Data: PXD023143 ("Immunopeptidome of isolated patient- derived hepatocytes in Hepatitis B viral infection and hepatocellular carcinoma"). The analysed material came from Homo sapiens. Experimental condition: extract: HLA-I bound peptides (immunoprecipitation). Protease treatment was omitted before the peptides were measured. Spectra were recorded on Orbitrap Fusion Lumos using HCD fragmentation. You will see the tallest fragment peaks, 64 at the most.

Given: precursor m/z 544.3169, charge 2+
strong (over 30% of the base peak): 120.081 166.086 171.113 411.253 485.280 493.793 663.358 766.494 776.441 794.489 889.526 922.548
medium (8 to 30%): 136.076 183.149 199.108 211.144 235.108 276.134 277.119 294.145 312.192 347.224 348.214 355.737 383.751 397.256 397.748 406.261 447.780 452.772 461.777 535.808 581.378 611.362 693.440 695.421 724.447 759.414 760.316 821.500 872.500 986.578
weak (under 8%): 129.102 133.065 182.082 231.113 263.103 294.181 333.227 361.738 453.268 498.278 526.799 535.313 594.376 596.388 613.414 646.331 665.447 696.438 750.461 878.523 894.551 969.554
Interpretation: TPLLRNVQF
Match confidence: near certain, 99%
Alternative assignments: nothing close
Chemical formula: C50H82N14O13
Mass error: +0.6 ppm
Matched intensity: 75%
Cleavages seen: 8 of 8
From protein: Inter-alpha-trypsin inhibitor heavy chain H2 (ITIH2, P19823)
What each peak is:
120.08 imm. F
166.09 y1
171.11 a2
183.15 internal PL-CO
199.11 b2
211.14 internal PL
276.13 y2-H2O
277.12 y2-NH3
294.15 y2
294.18 b3-H2O
312.19 b3
348.21 b6++
397.75 b7++
452.77 b8-H2O++
453.27 b8-NH3++
461.78 b8++
485.28 y8-NH3++
493.79 y8++
498.28 internal RNVQ
535.31 parent-H2O++
535.81 parent-NH3++
581.38 b5
594.38 internal PLLRN
646.33 y5-NH3
663.36 y5
693.44 internal PLLRNV
695.42 b6
759.41 y6-NH3
766.49 a7
776.44 y6
794.49 b7
872.50 y7-NH3
889.53 y7
894.55 a8
922.55 b8
969.55 y8-NH3
986.58 y8